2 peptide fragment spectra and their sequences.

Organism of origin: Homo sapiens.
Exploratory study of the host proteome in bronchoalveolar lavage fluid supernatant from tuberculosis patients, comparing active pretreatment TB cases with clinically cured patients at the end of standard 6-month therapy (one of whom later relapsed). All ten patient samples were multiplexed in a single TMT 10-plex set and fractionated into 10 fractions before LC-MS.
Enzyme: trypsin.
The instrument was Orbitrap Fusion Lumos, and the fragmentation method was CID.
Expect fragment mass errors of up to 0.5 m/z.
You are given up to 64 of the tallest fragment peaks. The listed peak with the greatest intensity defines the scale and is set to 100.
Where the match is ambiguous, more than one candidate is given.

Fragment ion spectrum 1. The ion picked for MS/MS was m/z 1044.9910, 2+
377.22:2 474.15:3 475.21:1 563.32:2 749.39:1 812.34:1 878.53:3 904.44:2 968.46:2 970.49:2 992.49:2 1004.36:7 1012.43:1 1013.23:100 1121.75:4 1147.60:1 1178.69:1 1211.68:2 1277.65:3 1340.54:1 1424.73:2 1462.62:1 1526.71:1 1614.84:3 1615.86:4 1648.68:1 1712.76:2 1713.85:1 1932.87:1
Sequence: (tmt)-FWWENEGVFSM(ox)QQR (good, 90%)
Modifications: a TMT 6/10/11-plex tag on the N-terminus and oxidation on M11
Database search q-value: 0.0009
Protein: Myeloperoxidase (MPO, P05164)
Order not shown by the fragments: G7-V8, S10-R14
Fragment matches: {"377.22": "b1", "563.32": "b2", "749.39": "b3", "812.34": "y6", "878.53": "b4", "992.49": "b5", "1121.75": "b6", "1277.65": "b8", "1424.73": "b9"}

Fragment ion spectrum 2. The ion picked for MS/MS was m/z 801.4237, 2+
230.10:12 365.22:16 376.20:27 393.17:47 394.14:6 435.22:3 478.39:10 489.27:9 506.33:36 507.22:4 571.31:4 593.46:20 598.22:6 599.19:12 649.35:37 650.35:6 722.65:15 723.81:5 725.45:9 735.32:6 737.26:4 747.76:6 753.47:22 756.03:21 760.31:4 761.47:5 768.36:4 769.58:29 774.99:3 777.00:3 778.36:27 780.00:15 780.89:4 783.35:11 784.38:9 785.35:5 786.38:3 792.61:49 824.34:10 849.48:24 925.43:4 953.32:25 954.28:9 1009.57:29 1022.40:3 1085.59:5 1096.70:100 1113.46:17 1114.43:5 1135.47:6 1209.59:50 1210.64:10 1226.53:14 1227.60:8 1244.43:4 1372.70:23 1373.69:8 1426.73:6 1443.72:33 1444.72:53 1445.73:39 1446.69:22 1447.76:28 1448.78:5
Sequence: (tmt)-YISC(cam)AEC(cam)LK(tmt) (firm, 99%)
Modifications: a TMT 6/10/11-plex tag on the N-terminus, carbamidomethylation on C4, carbamidomethylation on C7 and a TMT 6/10/11-plex tag on K9
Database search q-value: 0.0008
Protein: Integrin beta-2 (ITGB2, P05107)
Order not shown by the fragments: none
Fragment matches: {"365.22": "a1", "376.20": "y1", "393.17": "b1", "394.14": "b1 iso1", "478.39": "a2", "489.27": "y2", "506.33": "b2", "507.22": "b2 iso1", "593.46": "b3", "649.35": "y3", "650.35": "y3 iso1", "735.32": "b4-H2O", "753.47": "b4", "760.31": "y4-H2O", "761.47": "y4-NH3", "778.36": "y4", "792.61": "parent-H2O++", "824.34": "b5", "849.48": "y5", "925.43": "a6", "953.32": "b6", "954.28": "b6 iso1", "1009.57": "y6", "1096.70": "y7", "1113.46": "b7", "1114.43": "b7 iso1", "1209.59": "y8", "1210.64": "y8 iso1", "1226.53": "b8", "1227.60": "b8 iso1"}